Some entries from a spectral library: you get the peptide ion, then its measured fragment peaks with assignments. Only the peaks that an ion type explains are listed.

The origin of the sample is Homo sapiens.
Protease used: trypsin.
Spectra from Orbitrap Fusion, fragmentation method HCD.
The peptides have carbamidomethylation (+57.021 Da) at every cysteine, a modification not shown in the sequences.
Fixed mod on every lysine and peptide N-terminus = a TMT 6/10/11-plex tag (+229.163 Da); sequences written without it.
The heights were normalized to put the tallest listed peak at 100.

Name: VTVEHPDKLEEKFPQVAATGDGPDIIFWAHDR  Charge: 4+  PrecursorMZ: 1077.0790
175.119;42 (y1)
230.170;38 (cleaved tag)
329.238;27 (b1)
498.242;22 (y4)
658.399;43 (b4)
684.321;29 (y5)
795.456;51 (b5)
822.474;46 (b15+++)
831.391;46 (y6)
855.495;45 (b16+++)
879.173;48 (b17+++)
902.852;42 (b18+++)
944.474;40 (y7)
993.884;35 (b21+++)
994.220;100 (b21+++ M+1)
1007.540;37 (b7)
1057.559;41 (y8)
1072.828;69 (precursor-NH3++++)
1073.077;90 (precursor-NH3++++ M+1)
1083.586;33 (b24+++)
1120.649;23 (b13++)
1269.631;21 (y10)
1326.662;96 (y11)
1498.704;31 (y13)
1599.758;26 (y14)
1670.793;22 (y15)
Assignment confidence: 0.99

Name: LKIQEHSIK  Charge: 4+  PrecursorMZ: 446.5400
110.071;68 (imm(H))
230.170;19 (cleaved tag)
348.223;6 (y4-H2O++)
350.759;13 (b2++)
357.229;5 (y4++)
376.275;69 (y1)
403.256;19 (b6+++)
407.302;21 (b3++)
432.268;11 (b7+++)
442.038;33 (precursor-H2O++++)
442.289;46 (precursor-NH3++++)
471.331;46 (b4++)
489.360;44 (y2)
535.852;100 (b5++)
558.381;7 (y3-H2O)
576.392;67 (y3)
604.381;9 (b6++)
647.898;5 (b7++)
713.450;5 (y4)
Assignment confidence: 0.99

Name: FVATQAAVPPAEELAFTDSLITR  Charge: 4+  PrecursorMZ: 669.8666
120.081;43 (imm(F))
175.119;15 (y1)
276.166;10 (y2)
389.254;14 (y3)
395.192;24 (PPAE internal)
427.182;10 (PAEE internal)
476.307;18 (b2)
524.235;43 (PPAEE internal)
547.344;45 (b3)
589.366;37 (y5)
630.381;23 (b4-H2O)
637.317;21 (PPAEEL internal)
648.391;23 (b4)
704.394;35 (y6)
776.452;41 (b5)
805.440;48 (y7)
821.423;15 (y15-H2O++)
830.433;100 (y15++)
847.488;25 (b6)
918.525;72 (b7)
952.511;63 (y8)
1017.594;51 (b8)
1023.545;38 (y9)
1136.630;12 (y10)
1265.674;12 (y11)
1465.754;10 (y13)
1562.805;14 (y14)
Assignment confidence: 0.99

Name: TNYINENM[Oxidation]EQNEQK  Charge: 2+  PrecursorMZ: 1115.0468
230.170;33 (cleaved tag)
331.217;8 (b1)
376.276;10 (y1)
445.260;11 (b2)
504.334;9 (y2)
580.330;9 (a3)
608.324;13 (b3)
721.409;17 (b4)
747.420;6 (y4)
835.453;8 (b5)
875.474;6 (y5)
964.493;11 (b6)
1004.522;7 (y6)
1050.538;5 (a7)
1078.533;8 (b7)
1083.048;100 (precursor-CH4SO++)
1106.543;9 (precursor-NH3++)
1201.603;7 (y8-CH4SO)
1444.686;12 (y10-CH4SO)
Assignment confidence: 0.99

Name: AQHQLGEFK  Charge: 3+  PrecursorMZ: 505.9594
101.071;6 (imm(Q))
110.071;23 (imm(H))
187.071;3 (GE internal)
230.170;15 (cleaved tag)
283.666;20 (b3++)
301.207;7 (b1)
339.181;3 (b4-NH3++)
347.695;88 (b4++)
376.275;29 (y1)
401.271;6 (a2)
404.237;8 (b5++)
429.266;49 (b2)
432.748;8 (b6++)
466.774;6 (y6-H2O++)
497.269;5 (b7++)
500.286;19 (precursor-NH3+++)
523.344;41 (y2)
538.330;19 (a3)
566.325;77 (b3)
652.388;18 (y3)
691.398;5 (y4-H2O)
694.384;8 (b4)
709.409;100 (y4)
822.493;49 (y5)
933.527;7 (y6-NH3)
Assignment confidence: 0.99

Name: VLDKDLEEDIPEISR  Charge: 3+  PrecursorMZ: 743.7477
175.119;20 (y1)
230.170;37 (cleaved tag)
329.238;14 (b1)
375.235;15 (y3)
515.321;52 (b5++)
557.350;24 (b3)
601.330;22 (y5)
636.384;13 (b7++)
701.408;9 (LDKD internal)
714.415;55 (y6)
737.748;14 (precursor-H2O+++)
758.419;100 (b9++)
814.961;27 (b10++)
836.951;31 (y12++)
928.010;17 (b12++)
951.006;15 (y14++)
958.488;12 (y8)
959.488;12 (y8 M+1)
1087.528;10 (y9)
1200.613;19 (y10)
Assignment confidence: 0.99